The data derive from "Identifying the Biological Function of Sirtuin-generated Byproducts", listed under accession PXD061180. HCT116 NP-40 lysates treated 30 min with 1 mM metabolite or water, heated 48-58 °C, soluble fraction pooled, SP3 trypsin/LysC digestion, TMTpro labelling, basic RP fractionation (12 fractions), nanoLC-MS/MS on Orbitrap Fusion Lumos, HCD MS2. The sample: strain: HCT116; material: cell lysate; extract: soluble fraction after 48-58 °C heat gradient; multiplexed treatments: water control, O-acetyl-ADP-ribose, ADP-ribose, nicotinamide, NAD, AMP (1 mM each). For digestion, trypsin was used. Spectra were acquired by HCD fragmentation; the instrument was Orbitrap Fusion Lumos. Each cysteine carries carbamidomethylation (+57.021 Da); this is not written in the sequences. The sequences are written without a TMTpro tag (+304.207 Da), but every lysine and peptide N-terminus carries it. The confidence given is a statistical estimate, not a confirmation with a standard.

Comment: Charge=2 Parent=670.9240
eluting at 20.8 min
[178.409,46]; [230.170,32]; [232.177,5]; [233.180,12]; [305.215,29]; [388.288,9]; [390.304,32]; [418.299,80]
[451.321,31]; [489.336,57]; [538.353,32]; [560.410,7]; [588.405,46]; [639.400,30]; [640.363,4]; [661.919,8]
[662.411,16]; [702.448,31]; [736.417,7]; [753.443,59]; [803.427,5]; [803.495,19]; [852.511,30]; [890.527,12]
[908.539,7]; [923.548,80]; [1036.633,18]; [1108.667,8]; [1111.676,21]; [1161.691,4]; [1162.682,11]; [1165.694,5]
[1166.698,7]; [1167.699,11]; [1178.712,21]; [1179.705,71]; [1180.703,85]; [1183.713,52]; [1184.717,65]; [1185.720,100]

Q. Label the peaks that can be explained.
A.
451.321,y1 +K
538.353,y2 +S
639.400,y3 +T
753.443,y4 +N
852.511,y5 +V
923.548,y6 +A
418.299,b1 +I
489.336,b2 +A
588.405,b3 +V
702.448,b4 +N
803.495,b5 +T
890.527,b6 +S
736.417,y4-NH3
390.304,a1
560.410,a3
661.919,parent-H2O^2
662.411,parent-NH3^2
305.215,tag ion

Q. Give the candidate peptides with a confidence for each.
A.
* IAVNTSK 99%